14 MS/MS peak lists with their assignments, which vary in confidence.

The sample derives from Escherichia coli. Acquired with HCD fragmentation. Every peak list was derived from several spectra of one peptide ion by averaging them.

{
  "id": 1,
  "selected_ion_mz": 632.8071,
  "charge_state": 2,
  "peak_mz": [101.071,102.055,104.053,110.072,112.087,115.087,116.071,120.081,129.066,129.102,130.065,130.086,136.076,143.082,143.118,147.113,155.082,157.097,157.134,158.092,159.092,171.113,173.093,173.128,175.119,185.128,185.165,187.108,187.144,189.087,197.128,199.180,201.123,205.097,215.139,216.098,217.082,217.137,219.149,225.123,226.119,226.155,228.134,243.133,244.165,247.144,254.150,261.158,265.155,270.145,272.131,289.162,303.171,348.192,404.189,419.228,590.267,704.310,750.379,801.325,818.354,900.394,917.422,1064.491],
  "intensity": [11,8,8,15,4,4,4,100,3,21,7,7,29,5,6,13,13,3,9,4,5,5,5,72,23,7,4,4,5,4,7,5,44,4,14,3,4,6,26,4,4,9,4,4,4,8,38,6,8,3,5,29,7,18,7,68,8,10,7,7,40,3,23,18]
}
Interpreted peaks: y1 +R at 175.119 | y2 +N at 289.162 | y3 +D at 404.189 | y4 +W at 590.267 | y5 +N at 704.310 | y6 +N at 818.354 | y7 +V at 917.422 | y8 +F at 1064.491 | b2 +SL at 201.123 | b3 +F at 348.192 | y1-NH3 at 158.092 | y6-NH3 at 801.325 | y7-NH3 at 900.394 | a2 at 173.128 | internal FV-CO at 219.149 | internal FV at 247.144 | internal LF at 261.158 | R-NH3 immonium at 112.087 | F immonium at 120.081 | W immonium at 159.092
Possible peptides:
1. SLFVNNWDNR: near certain
Cleavages seen: 8 of 9 | Species: Escherichia coli | Order taken from the database: S1-L2

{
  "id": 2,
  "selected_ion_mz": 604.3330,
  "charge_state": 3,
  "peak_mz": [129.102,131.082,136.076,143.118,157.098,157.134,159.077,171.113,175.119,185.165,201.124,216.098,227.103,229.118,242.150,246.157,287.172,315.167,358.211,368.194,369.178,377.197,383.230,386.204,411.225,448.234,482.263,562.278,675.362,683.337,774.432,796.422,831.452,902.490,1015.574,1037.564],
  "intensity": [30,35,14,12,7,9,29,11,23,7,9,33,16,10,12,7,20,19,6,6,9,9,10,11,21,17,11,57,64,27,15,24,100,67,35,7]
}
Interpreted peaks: y1 +R at 175.119 | y2 +A at 246.157 | y3 +M at 377.197 | y4 +A at 448.234 | y5 +N at 562.278 | y6 +I at 675.362 | y7 +V at 774.432 | y8 +G at 831.452 | y9 +A at 902.490 | y10 +L at 1015.574 | b2 +SA at 159.077 | b3 +G at 216.098 | b4 +V at 315.167 | b5 +A at 386.204 | b8 +PEA at 683.337 | b9 +I at 796.422 | b12 +LAG at 1037.564 | b5-H2O at 368.194 | a2 at 131.082 | a4 at 287.172 | a5 at 358.211 | internal GV-CO at 129.102 | internal VA-CO at 143.118 | internal GV at 157.098 | internal VA at 171.113 | internal PE at 227.103 | internal LAG at 242.150 | internal APEA at 369.178 | internal PEAI at 411.225
Possible peptides:
1. SAGVAPEAILAGVINAMAR: near certain
Cleavages seen: 15 of 18 | Species: Escherichia coli | Order taken from the database: S1-A2, P6-A8

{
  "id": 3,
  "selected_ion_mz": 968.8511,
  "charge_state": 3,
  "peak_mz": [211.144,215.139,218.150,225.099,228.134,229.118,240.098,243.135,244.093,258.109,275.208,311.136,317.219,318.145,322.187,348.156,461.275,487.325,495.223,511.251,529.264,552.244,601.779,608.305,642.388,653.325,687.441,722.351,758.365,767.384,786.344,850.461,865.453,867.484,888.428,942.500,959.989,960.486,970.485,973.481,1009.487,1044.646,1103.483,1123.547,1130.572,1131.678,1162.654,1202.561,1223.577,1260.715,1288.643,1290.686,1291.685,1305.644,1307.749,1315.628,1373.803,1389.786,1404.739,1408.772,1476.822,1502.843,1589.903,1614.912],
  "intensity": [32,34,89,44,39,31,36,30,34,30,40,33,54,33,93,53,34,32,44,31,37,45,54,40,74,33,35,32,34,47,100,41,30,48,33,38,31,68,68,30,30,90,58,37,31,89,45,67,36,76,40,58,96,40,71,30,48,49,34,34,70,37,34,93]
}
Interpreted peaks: y2 +KK at 275.208 | y11 at 1162.654 | y14 +GGL at 1389.786 | y15 +S at 1476.822 | y16 +L at 1589.903 | b2 +SH at 225.099 | b7 at 786.344 | b10 +PYG at 1103.483 | b10^2+ at 552.244 | b11 +V at 1202.561 | b11^2+ at 601.779 | b12 +L at 1315.628 | b14^2+ +LS at 758.365 | b7-CH4SO at 722.351 | internal GGL at 228.134 | internal PYG at 318.145 | internal LM[+15.9949]S at 348.156
Possible peptides:
1. SHLM[+15.9949]SDVPYGVLLSGGLDSSIISAITKK: very likely
Cleavages seen: 9 of 27 | Species: Escherichia coli | Order taken from the database: S1-H2, L3-V7, P8-G10, G15-L17, D18-T26

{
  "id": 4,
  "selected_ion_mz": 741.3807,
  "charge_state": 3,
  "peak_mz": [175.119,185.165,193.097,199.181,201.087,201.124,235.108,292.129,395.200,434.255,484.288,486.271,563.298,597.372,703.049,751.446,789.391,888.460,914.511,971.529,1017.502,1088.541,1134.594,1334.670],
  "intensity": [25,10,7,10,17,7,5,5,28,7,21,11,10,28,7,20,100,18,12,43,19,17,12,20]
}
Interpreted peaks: y1 +R at 175.119 | y3 +MK at 434.255 | y4 +E at 563.298 | y6 +PE at 789.391 | y6^2+ at 395.200 | y7 +V at 888.460 | y8 +E at 1017.502 | y9 +A at 1088.541 | b4 at 484.288 | b5 +L at 597.372 | b7 +PG at 751.446 | b8 +Y at 914.511 | b9 +G at 971.529 | b9^2+ at 486.271 | b10 +Y at 1134.594 | b12 +AE at 1334.670 | internal AE at 201.087 | internal YA at 235.108 | internal GYA at 292.129
Possible peptides:
1. RLVDLPGYGYAEVPEEMKR: near certain
Cleavages seen: 12 of 18 | Species: Escherichia coli | Order taken from the database: R1-D4, P6-G7, P14-E15, M17-K18

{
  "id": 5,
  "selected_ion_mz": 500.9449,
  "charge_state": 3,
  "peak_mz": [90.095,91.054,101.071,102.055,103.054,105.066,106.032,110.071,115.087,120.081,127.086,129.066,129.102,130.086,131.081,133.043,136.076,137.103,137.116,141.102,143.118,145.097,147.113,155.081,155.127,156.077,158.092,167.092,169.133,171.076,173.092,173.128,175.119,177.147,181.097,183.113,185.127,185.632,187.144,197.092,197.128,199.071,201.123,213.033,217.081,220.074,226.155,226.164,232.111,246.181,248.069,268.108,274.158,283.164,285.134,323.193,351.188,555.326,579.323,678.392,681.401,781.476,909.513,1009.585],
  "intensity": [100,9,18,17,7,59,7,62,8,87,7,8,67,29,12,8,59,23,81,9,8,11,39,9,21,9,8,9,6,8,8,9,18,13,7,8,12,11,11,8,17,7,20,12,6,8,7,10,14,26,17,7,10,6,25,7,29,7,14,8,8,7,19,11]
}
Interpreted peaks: y1 +K at 147.113 | y2 +V at 246.181 | b2 +SC[+57.0215] at 248.069 | y1-H2O at 129.102 | y1-NH3 at 130.086 | a2 at 220.074 | E immonium at 102.055 | C(cam) immonium at 133.043
Possible peptides:
1. SC[+57.0215]VEVARLPKDVK: very likely
Cleavages seen: 3 of 12 | Species: Escherichia coli | Order taken from the database: S1-C2, V3-D11

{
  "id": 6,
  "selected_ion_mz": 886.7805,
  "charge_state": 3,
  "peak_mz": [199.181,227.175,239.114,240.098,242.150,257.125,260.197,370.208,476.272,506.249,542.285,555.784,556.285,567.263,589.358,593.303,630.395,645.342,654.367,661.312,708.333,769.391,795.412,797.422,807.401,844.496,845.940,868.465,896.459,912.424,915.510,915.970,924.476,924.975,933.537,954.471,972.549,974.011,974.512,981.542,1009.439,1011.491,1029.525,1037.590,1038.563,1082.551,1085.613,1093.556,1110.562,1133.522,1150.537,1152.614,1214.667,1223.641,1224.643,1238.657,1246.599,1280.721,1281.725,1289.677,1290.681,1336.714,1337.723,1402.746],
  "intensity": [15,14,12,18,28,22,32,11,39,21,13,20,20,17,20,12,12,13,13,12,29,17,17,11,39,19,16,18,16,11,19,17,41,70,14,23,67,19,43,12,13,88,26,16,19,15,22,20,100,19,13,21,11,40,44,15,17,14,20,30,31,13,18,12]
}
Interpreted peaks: y6 at 654.367 | y7 +D at 769.391 | y8 +V at 868.465 | y9 +L at 981.542 | y10 +E at 1110.562 | y10^2+ at 555.784 | y11 +Q at 1238.657 | y12 +V at 1337.723 | b9 at 1009.439 | b12^2+ +LQA at 661.312 | y10-NH3 at 1093.556 | y10^2+ isotope at 556.285
Possible peptides:
1. RSGPGDEFYLQAVQELVDSALAHR: very likely
Cleavages seen: 8 of 23 | Species: Escherichia coli | Order taken from the database: R1-Y9, L10-A12, S19-R24

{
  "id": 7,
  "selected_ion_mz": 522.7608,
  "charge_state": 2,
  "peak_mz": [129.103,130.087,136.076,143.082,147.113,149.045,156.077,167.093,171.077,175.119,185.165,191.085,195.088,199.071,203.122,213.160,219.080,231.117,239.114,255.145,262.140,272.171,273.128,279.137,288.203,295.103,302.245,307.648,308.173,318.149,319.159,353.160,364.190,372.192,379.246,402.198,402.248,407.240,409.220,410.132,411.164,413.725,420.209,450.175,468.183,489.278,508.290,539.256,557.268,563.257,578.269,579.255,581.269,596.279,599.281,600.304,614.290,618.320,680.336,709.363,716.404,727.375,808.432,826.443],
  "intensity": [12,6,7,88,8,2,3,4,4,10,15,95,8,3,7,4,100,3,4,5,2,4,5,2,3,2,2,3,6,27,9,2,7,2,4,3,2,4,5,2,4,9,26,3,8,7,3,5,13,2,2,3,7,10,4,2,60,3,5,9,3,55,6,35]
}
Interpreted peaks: y1 +K at 147.113 | y2 +D at 262.140 | y3 +G at 319.159 | y4 +T at 420.209 | y5 +H at 557.268 | y5^2+ at 279.137 | y6 +G at 614.290 | y6^2+ at 307.648 | y7 +I at 727.375 | y7^2+ at 364.190 | y8 +V at 826.443 | y8^2+ at 413.725 | b2 +SM at 219.080 | b3 +V at 318.149 | y1-H2O at 129.103 | y1-NH3 at 130.087 | y4-H2O at 402.198 | y5-H2O at 539.256 | y6-H2O at 596.279 | y7-H2O at 709.363 | y8-H2O at 808.432 | a2 at 191.085 | internal GH-CO at 167.093 | internal VI-CO at 185.165 | internal GH at 195.088 | internal MV-CO at 203.122 | internal VI at 213.160 | internal MV at 231.117 | internal HT at 239.114 | internal IGH at 308.173 | internal GHTG at 353.160 | internal VIGH at 407.240 | internal IGHT at 409.220 | internal HTGD at 411.164
Possible peptides:
1. SMVIGHTGDK: near certain
Cleavages seen: 8 of 9 | Species: Escherichia coli | Order taken from the database: S1-M2

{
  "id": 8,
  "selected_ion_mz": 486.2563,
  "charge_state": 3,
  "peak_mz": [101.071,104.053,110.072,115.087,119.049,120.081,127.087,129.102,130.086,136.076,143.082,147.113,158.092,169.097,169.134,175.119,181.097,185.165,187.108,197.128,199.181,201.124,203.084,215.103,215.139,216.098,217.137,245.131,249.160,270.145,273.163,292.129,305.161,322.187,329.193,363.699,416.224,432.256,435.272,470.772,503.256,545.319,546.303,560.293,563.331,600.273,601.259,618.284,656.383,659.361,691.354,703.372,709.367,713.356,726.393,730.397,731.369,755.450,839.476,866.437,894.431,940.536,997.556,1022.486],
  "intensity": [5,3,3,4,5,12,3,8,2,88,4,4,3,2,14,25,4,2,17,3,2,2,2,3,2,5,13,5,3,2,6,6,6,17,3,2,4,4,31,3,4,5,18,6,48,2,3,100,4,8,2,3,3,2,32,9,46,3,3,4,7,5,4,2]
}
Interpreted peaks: y1 +R at 175.119 | y2 +F at 322.187 | y3 +L at 435.272 | y4 +Q at 563.331 | y5 +Y at 726.393 | y5^2+ at 363.699 | y6 +L at 839.476 | b3 +RTA at 329.193 | b4 +S at 416.224 | b5 +S at 503.256 | b6 +D at 618.284 | b7 +L at 731.369 | b8 +Y at 894.431 | b9 +Q at 1022.486 | y1-NH3 at 158.092 | y2-NH3 at 305.161 | y4-H2O at 545.319 | y4-NH3 at 546.303 | y5-NH3 at 709.367 | b6-H2O at 600.273 | b6-NH3 at 601.259 | b7-H2O at 713.356 | a7 at 703.372 | a8 at 866.437 | internal YQ at 292.129 | Q immonium at 101.071 | F immonium at 120.081 | Y immonium at 136.076
Possible peptides:
1. RTASSDLYQLFR: near certain
Cleavages seen: 9 of 11 | Species: Escherichia coli | Order taken from the database: R1-A3

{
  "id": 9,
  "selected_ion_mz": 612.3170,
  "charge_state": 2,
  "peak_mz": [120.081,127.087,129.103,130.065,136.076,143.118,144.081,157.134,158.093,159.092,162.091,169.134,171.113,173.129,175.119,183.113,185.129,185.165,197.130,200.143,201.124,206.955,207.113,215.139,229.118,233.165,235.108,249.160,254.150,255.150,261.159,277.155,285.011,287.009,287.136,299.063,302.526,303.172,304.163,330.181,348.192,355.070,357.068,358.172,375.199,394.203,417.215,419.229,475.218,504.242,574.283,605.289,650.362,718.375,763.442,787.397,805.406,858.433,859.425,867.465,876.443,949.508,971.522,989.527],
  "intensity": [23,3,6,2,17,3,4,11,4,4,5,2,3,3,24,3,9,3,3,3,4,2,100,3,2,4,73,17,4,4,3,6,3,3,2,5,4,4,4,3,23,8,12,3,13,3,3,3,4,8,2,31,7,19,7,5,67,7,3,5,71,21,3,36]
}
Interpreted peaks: y1 +R at 175.119 | y2 +E at 304.163 | y3 +A at 375.199 | y4 +E at 504.242 | y5 +T at 605.289 | y6 +L at 718.375 | y7 +S at 805.406 | y8 +A at 876.443 | y9 +L at 989.527 | b2 +SF at 235.108 | b3 +L at 348.192 | b4 +A at 419.229 | y1-NH3 at 158.093 | y2-NH3 at 287.136 | y3-NH3 at 358.172 | y7-H2O at 787.397 | y7-H2O^2+ at 394.203 | y8-H2O at 858.433 | y9-H2O at 971.522 | b3-H2O at 330.181 | a2 at 207.113 | internal LA-CO at 157.134 | internal SL-CO at 173.129 | internal SL-H2O at 183.113 | internal LA at 185.129 | internal LT-H2O at 197.130 | internal SL at 201.124 | internal LT at 215.139 | internal FL-CO at 233.165 | internal FL at 261.159 | F immonium at 120.081 | y8-H2O isotope at 859.425
Possible peptides:
1. SFLASLTEAER: near certain
Cleavages seen: 9 of 10 | Species: Escherichia coli | Order taken from the database: S1-F2

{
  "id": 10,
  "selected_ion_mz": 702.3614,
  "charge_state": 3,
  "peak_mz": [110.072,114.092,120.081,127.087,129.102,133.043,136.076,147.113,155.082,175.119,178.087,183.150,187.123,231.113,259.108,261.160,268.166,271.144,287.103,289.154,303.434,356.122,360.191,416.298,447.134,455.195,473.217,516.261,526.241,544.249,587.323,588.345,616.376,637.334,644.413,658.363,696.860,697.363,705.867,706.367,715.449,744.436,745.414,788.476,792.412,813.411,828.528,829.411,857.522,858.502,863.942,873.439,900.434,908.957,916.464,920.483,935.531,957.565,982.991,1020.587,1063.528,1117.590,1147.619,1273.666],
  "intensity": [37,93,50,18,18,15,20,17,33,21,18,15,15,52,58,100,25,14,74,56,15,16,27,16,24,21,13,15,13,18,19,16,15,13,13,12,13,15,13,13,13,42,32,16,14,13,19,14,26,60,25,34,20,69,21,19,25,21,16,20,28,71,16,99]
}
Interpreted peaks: y1 +R at 175.119 | y13-H2O^2+ at 745.414 | b16-H2O^2+ at 900.434 | H immonium at 110.072
Possible peptides:
1. [+42.0106]-SNQEPATILLIDDHPMLR: toss-up
2. VVSPESTSEIDIIM[+15.9949]AWRR: long shot
More than one sequence is compatible with the scan.

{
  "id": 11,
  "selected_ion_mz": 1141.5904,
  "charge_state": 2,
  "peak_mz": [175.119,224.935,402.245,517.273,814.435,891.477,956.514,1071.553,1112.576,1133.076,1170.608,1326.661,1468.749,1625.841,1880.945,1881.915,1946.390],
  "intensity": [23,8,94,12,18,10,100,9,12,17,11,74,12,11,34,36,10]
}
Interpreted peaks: y1 +R at 175.119 | y3 +LN at 402.245 | y4 +D at 517.273 | y7 +PTV at 814.435 | y9 +AA at 956.514 | y10 +D at 1071.553 | y11 +V at 1170.608 | y15 at 1625.841 | y16^2+ +R at 891.477 | b10 at 1112.576 | b12 +VD at 1326.661 | b14 +AA at 1468.749 | b18 at 1880.945 | precursor-NH3^2+ at 1133.076
Possible peptides:
1. SQLGDRLNVEVDAAPTVDLNR: very likely
Cleavages seen: 9 of 20 | Order taken from the database: S1-D5, L7-E10, P15-V17, L19-N20

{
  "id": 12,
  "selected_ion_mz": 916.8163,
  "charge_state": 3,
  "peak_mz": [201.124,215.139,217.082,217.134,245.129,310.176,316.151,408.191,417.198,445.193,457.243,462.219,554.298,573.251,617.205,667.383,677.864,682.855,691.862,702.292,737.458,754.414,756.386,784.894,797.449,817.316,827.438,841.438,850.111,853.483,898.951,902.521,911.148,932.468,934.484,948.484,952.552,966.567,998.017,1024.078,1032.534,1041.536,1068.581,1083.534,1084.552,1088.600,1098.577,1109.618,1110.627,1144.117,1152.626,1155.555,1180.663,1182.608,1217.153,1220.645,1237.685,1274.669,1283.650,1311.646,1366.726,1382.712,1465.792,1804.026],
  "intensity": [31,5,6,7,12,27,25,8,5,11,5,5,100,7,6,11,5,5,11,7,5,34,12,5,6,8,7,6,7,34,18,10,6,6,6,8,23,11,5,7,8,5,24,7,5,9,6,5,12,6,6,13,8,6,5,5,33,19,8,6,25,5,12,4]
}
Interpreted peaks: y2 +YK at 310.176 | y3 +F at 457.243 | y4 +P at 554.298 | y5 +L at 667.383 | y6 +S at 754.414 | y7 +V at 853.483 | y8 +V at 952.552 | y10 +ID at 1180.663 | y11 +G at 1237.685 | y12 +E at 1366.726 | y13 +V at 1465.792 | y14^2+ +K at 797.449 | y16 +PL at 1804.026 | y16^2+ at 902.521 | y17^2+ +K at 966.567 | y18^2+ +D at 1024.078 | y19^2+ +E at 1088.600 | y20^2+ +Q at 1152.626 | y21^2+ +E at 1217.153 | y22^2+ +D at 1274.669 | y22^3+ at 850.111 | b2 +SI at 201.124 | b3 +D at 316.151 | b4 +E at 445.193 | b5 +Q at 573.251 | b6 +E at 702.292 | b7 +D at 817.316 | b10 +KPL at 1155.555 | b11 +K at 1283.650 | b12 +V at 1382.712 | b12^2+ at 691.862 | b13^2+ +E at 756.386 | b14^2+ +G at 784.894 | b15^2+ +I at 841.438 | b16^2+ +D at 898.951 | b17^2+ +V at 948.484 | b18^2+ +V at 998.017 | b19^2+ +S at 1041.536 | y20-NH3^2+ at 1144.117 | b12-H2O^2+ at 682.855 | b19-H2O^2+ at 1032.534 | a4 at 417.198 | precursor-NH3^3+ at 911.148 | internal PF-CO at 217.134 | internal PF at 245.129 | internal PFY at 408.191
Possible peptides:
1. SIDEQEDKPLKVEGIDVVSLPFYK: near certain
Cleavages seen: 20 of 23 | Species: Escherichia coli | Order taken from the database: S1-I2, P9-L10, Y23-K24

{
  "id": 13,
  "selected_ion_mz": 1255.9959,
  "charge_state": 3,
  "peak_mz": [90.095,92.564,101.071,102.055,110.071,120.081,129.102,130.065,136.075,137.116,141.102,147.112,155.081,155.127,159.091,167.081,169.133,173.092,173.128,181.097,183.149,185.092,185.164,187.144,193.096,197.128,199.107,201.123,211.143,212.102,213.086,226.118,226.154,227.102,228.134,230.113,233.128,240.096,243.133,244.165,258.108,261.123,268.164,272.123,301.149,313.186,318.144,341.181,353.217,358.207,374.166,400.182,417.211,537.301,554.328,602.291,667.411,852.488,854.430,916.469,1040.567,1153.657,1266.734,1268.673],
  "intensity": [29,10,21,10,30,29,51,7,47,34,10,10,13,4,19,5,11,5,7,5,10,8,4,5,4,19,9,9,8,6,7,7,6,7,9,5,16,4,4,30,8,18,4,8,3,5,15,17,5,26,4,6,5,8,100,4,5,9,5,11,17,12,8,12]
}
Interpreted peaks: y1 +K at 147.112 | y2 +P at 244.165 | y3 +N at 358.207 | y5 +PV at 554.328 | y6 +I at 667.411 | y8 +GQ at 852.488 | y10 +TS at 1040.567 | y11 +I at 1153.657 | y12 +I at 1266.734 | b9 at 916.469 | b13 at 1268.673 | y1-H2O at 129.102 | y2-H2O at 226.154 | y3-NH3 at 341.181 | y5-NH3 at 537.301 | b2-NH3 at 199.107 | internal GP at 155.081 | internal PV-CO at 169.133 | internal AT at 173.092 | internal IP-CO at 183.149 | internal PV at 197.128 | internal IP at 211.143 | internal NP at 212.102 | internal VQ at 228.134 | internal PY-CO at 233.128 | internal PY at 261.123 | internal IGP at 268.164 | internal GVD at 272.123 | internal AAIG at 313.186 | internal GPY at 318.144 | internal PAAI at 353.217 | internal TSGQ at 374.166 | internal QGVD at 400.182 | internal GPYV at 417.211 | Q immonium at 101.071 | E immonium at 102.055 | Y immonium at 136.075
Possible peptides:
1. SKTIATENAPAAIGPYVQGVDLGN[+0.9840]MIITSGQIPVNPK: very likely
Cleavages seen: 11 of 36 | Species: Escherichia coli | Order taken from the database: S1-A9, P10-I13, G14-M25, T28-S29, G30-Q31, P33-V34

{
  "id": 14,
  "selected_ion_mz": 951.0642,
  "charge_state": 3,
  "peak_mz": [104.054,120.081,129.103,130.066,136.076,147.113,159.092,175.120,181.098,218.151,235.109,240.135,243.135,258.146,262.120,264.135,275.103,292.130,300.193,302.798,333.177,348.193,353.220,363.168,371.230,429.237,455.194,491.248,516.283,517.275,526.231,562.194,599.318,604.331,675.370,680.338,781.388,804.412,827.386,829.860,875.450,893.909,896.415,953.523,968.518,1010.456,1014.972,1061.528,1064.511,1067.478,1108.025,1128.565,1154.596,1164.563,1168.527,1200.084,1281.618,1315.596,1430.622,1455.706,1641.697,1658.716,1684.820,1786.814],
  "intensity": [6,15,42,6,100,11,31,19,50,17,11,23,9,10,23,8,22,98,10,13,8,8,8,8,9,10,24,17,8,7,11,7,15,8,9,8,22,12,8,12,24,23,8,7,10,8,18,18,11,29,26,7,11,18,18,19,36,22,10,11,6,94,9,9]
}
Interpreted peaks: y1 +K at 147.113 | y4 +SEQ at 491.248 | y5 +L at 604.331 | y6 +A at 675.370 | y7 +E at 804.412 | y8 +A at 875.450 | y9 +W at 1061.528 | b5 at 562.194 | y1-H2O at 129.103 | y2-NH3 at 258.146 | M immonium at 104.054 | W immonium at 159.092
Possible peptides:
1. SDMNNPADDNNGAMDDLWAEALSEQK: very likely
Cleavages seen: 8 of 25 | Species: Escherichia coli | Order taken from the database: S1-N5, P6-L17, S23-Q25